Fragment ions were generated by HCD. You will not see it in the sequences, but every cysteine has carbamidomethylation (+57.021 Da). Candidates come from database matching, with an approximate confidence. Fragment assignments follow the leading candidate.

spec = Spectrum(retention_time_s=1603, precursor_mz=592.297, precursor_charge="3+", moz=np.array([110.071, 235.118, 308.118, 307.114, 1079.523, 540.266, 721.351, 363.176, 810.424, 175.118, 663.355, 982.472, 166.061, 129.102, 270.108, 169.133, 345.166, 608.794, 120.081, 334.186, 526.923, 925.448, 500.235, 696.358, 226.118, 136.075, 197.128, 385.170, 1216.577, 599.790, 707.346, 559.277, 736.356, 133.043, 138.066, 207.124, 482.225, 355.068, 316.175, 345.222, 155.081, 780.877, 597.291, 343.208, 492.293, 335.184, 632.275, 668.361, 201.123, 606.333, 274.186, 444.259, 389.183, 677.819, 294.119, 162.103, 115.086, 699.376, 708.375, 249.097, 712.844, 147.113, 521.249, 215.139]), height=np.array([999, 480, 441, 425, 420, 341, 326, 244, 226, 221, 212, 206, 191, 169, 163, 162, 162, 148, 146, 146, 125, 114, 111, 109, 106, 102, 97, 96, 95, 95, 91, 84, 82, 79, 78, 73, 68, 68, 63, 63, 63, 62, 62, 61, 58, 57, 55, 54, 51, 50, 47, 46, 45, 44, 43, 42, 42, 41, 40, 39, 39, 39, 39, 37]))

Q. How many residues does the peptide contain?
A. 16 residues in total.

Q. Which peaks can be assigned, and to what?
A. 110.071 -> imm. H, 120.081 -> imm. F, 155.081 -> PG internal, 169.133 -> a2, 175.118 -> y1, 197.128 -> b2, 207.124 -> PH-CO internal, 226.118 -> PQ internal, 235.118 -> PH internal, 270.108 -> PGD internal, 274.186 -> y2, 316.175 -> b3-H2O, 334.186 -> b3, 345.222 -> y3, 363.176 -> HPQ internal, 492.293 -> y4, 500.235 -> HPQH internal, 526.923 -> y14+++, 540.266 -> y10++, 559.277 -> y15+++, 597.291 -> PHPQH internal, 599.790 -> y11-H2O++, 606.333 -> y5, 608.794 -> y11++, 632.275 -> PQHPGD internal, 663.355 -> y6, 668.361 -> a6, 696.358 -> b6, 721.351 -> y13++, 780.877 -> y14-H2O++, 810.424 -> y7, 925.448 -> y8, 982.472 -> y9, 1079.523 -> y10, 1216.577 -> y11

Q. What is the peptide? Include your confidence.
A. VPHPQHPGDFGNFAVR
Confidence in the match: 99%